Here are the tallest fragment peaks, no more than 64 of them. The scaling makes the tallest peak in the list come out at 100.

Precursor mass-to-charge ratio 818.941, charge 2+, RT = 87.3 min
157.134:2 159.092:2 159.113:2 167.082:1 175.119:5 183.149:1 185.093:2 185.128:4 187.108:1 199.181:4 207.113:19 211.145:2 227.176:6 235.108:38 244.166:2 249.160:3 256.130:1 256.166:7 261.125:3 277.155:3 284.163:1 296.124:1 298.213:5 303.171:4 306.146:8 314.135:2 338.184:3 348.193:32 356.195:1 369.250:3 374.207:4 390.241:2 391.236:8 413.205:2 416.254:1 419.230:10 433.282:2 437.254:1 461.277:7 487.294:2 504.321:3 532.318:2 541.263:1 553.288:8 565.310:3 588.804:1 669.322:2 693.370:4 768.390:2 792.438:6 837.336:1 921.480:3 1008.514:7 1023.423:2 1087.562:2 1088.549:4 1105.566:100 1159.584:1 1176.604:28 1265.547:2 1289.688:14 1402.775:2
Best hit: AYILAPSEVQQVYR, 99%
Molecular formula: C75H117N19O22
Intensity explained: 83%
Bond coverage: 12 of 13
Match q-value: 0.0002
Organism: Bombyx mori
Measured neutral mass: 1635.867 Da
Fragment matches:
157.134: internal LA-CO
167.082: internal PS-H2O
175.119: y1
185.093: internal PS
185.128: internal LA
199.181: internal IL-CO
207.113: a2
227.176: internal IL
235.108: b2
249.160: internal YI-CO
256.130: internal APS
277.155: internal YI
296.124: internal PSE-H2O
298.213: internal ILA
314.135: internal PSE
338.184: y2
348.193: b3
356.195: internal VQQ
390.241: internal YIL
413.205: internal PSEV
433.282: a4
437.254: y3
461.277: b4
504.321: a5
532.318: b5
541.263: internal PSEVQ
553.288: y9^2
565.310: y4
588.804: y10^2
669.322: internal PSEVQQ
693.370: y5
792.438: y6
921.480: y7
1008.514: y8
1087.562: y9-H2O
1088.549: y9-NH3
1105.566: y9
1159.584: y10-NH3
1176.604: y10
1289.688: y11
1402.775: y12

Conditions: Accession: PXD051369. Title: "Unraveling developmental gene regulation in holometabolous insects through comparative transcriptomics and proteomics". The sample is from Bombyx mori. Sample details: material: whole animal; time: pupa, day 3 post-pupation; stage: pupa. Protease: trypsin. Fragment spectra were generated by HCD and measured on Orbitrap Exploris 480.